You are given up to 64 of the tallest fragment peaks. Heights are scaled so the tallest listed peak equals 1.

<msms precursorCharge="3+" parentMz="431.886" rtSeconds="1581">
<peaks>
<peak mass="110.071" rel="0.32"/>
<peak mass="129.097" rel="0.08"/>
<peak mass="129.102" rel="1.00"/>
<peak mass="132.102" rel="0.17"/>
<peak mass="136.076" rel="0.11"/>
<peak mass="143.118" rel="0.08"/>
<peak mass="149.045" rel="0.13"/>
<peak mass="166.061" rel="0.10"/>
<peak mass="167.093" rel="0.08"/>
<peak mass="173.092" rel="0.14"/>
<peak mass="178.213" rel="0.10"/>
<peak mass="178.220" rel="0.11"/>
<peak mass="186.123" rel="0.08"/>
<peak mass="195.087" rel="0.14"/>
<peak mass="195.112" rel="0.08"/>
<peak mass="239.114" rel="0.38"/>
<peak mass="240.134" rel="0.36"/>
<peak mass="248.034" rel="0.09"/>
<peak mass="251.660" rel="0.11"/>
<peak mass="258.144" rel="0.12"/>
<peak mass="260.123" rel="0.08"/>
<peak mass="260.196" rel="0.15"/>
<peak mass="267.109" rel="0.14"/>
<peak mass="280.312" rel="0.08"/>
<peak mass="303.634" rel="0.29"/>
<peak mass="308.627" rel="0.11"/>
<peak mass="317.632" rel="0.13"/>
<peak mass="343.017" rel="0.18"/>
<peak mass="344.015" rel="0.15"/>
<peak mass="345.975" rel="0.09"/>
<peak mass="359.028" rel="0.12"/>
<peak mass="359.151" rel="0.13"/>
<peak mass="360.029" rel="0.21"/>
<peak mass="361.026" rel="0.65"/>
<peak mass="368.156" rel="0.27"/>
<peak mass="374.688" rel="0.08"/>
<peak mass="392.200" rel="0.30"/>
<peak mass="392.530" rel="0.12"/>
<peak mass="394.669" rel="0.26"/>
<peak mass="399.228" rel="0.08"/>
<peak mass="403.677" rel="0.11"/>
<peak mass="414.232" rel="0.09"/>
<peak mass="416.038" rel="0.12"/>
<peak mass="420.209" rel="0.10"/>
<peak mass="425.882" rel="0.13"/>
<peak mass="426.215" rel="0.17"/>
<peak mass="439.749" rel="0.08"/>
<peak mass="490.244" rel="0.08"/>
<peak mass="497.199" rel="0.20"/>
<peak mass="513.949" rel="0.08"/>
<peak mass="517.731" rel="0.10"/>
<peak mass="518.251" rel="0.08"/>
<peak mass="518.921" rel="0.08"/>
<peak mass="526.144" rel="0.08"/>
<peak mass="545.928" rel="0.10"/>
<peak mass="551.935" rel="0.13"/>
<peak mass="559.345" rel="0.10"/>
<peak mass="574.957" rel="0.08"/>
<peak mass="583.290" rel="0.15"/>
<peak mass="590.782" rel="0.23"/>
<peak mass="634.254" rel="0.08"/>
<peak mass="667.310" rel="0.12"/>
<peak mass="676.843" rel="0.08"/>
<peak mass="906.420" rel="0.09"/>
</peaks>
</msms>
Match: THEEHTAVEKI, probability 0.99
Elemental formula: C55H88N16O20
Explained intensity: 29%
Cleavages seen: 8 of 10
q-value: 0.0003
From protein: Beta-chimaerin (CHN2, P52757)
Observed mass: 1292.636 Da
Order taken from the database: T1-H2, V8-E9
Ions assigned:
110.071,imm. H
132.102,y1
239.114,b2
260.196,y2
308.627,b5-H2O²⁺
317.632,b5²⁺
359.151,b6-H2O²⁺
368.156,b3
394.669,b7-H2O²⁺
399.228,y7²⁺
403.677,b7²⁺
425.882,prec-H2O³⁺
426.215,prec-NH3³⁺
497.199,b4
517.731,b9²⁺
559.345,y5
634.254,b5

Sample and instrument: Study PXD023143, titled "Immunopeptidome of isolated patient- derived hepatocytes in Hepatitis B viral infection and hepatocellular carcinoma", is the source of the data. Sampled organism(s): Homo sapiens. The sample: extract: HLA-I bound peptides (immunoprecipitation). Protease digestion: not performed. Instrument: Orbitrap Fusion Lumos, HCD.